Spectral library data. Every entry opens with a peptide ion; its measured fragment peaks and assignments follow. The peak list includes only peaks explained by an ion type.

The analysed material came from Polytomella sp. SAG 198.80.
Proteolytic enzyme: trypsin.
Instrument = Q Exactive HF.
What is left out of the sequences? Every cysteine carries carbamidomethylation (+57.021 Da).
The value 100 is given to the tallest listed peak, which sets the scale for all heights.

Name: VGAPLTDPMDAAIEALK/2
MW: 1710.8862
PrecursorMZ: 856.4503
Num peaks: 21
129.102 1 a2
183.149 6 internal-PL-28
211.144 4 internal-PL
294.180 2 internal-PLT-18
312.192 2 internal-PLT
325.184 2 b4
331.233 2 y3
344.126 2 internal-DPM
415.162 2 internal-PMDA
427.218 14 internal-PLTD
460.274 3 y4
486.198 4 internal-PMDAA
521.309 2 b6-18
573.365 3 y5
599.285 5 internal-PMDAAI
644.392 3 y6
733.877 5 y14-18^2
742.884 8 y14^2
1058.554 100 y10
1173.576 17 y11
1274.616 53 y12
Probability correct: 0.99

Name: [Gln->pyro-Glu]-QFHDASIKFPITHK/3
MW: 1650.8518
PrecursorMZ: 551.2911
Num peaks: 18
110.072 11 Imm-H
120.081 13 Imm-F
129.102 21 y1-18
266.161 10 y2-18
284.170 13 y2
385.219 16 y3
396.167 19 b3
498.304 8 y4
511.191 52 b4
554.238 8 a5
577.345 11 y5-18
582.229 49 b5
595.355 55 y5
651.251 100 b6-18
669.255 50 b6
742.420 24 y6
764.336 26 b7-18
782.335 12 b7
Probability correct: 0.99

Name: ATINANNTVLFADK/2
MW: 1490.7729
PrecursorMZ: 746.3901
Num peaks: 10
129.102 22 y1-18
268.165 19 b3-18
333.175 33 y3
400.217 19 b4
480.245 73 y4
593.331 98 y5
793.441 68 y7
907.473 76 y8
1021.521 72 y9
1206.620 100 y11
Probability correct: 0.99